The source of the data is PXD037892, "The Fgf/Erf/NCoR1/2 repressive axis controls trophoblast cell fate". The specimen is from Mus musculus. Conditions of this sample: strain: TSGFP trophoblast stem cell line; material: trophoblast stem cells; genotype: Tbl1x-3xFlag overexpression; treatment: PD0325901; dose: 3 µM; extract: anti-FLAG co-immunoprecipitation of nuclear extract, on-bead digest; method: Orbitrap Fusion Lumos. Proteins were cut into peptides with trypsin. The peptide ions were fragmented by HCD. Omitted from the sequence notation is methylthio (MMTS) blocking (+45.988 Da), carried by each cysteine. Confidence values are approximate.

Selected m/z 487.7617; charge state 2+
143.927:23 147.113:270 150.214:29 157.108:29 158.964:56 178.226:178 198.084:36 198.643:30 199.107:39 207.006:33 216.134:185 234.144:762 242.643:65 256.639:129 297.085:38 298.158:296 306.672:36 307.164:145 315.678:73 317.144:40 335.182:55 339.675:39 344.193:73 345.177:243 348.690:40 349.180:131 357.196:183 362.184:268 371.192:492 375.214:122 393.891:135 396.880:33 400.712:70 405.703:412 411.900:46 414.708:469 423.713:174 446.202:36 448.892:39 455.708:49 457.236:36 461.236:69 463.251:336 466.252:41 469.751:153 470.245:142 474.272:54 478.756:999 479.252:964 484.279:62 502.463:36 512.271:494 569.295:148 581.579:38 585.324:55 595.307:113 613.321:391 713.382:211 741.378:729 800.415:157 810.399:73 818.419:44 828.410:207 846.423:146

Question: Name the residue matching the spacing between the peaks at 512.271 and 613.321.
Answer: The two peaks differ by 101.050; this matches threonine (T), residue mass 101.048.

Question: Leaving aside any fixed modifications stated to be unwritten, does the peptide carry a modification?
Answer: Modifications to report: none.

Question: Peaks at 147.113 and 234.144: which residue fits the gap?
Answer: The step is 87.031; serine (S) has residue mass 87.032 and matches it.

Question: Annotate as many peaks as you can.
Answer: y1 147.11; y2-H2O 216.13; y2 234.14; b4^2+ 256.64; b5-H2O^2+ 298.16; b5^2+ 307.16; internal TQS 317.14; y3-H2O 344.19; y3-NH3 345.18; b6-H2O^2+ 362.18; b6^2+ 371.19; b3 375.21; b7-H2O^2+ 405.70; b7^2+ 414.71; y4 463.25; p-H2O^2+ 478.76; p-NH3^2+ 479.25; a4 484.28; b4 512.27; a5 585.32; b5-H2O 595.31; b5 613.32; a6 713.38; b6 741.38; a7 800.42; b7-H2O 810.40; y7 818.42; b7 828.41

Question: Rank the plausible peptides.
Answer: RFAHTQSK (99%)

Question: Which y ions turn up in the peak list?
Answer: y1, y2, y4 and y7.

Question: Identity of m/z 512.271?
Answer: Peak m/z 512.271 -> b4: the first 4 residues (RFAH), charge 1+.